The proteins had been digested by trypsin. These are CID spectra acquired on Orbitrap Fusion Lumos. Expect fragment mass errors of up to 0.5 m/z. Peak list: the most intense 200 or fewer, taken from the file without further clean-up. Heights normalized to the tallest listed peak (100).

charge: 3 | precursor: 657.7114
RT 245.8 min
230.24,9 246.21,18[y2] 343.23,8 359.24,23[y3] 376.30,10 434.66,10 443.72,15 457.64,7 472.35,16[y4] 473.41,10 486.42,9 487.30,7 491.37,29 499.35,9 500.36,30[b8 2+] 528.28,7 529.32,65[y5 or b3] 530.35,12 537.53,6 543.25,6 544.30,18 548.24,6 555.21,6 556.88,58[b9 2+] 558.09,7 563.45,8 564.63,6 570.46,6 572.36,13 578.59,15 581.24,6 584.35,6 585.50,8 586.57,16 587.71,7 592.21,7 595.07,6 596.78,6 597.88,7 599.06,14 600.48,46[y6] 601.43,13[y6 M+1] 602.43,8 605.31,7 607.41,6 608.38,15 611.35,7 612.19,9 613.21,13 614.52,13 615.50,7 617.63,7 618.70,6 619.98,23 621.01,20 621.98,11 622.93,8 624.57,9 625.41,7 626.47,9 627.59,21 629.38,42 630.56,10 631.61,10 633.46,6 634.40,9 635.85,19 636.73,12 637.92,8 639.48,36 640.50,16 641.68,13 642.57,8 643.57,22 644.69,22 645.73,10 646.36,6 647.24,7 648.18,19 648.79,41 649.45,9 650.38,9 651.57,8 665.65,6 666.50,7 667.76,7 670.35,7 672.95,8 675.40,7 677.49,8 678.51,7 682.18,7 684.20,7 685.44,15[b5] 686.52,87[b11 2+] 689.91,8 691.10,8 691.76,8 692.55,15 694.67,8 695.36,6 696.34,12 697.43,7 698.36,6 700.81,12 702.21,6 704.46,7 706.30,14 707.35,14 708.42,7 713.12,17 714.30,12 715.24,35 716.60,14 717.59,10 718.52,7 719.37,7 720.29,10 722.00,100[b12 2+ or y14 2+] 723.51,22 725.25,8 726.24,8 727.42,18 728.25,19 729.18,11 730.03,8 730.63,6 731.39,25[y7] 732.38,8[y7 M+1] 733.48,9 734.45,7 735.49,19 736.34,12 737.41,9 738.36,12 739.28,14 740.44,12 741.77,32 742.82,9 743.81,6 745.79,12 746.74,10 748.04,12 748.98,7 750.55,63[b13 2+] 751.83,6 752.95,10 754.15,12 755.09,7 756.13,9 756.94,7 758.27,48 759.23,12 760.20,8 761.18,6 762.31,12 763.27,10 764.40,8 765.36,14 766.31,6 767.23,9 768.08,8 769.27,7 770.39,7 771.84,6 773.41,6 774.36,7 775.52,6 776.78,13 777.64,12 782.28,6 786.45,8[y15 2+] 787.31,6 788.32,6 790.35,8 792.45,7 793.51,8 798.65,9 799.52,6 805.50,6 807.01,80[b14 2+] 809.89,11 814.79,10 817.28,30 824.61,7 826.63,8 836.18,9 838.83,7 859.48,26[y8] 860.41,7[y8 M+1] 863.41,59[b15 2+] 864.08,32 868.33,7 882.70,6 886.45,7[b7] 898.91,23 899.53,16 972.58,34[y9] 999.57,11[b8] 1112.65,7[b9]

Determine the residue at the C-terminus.
R, that is, arginine.

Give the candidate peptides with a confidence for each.
[+229.1629]-VAEGVNSLLQMAGLLAR
Match confidence: confident, 99%
Next best: -

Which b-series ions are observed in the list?
b5, b7, b8, b9, b11, b13, b14 and b15.

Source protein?
Replication factor C subunit 2 (Rfc2, Q641W4), residues 322 to 338.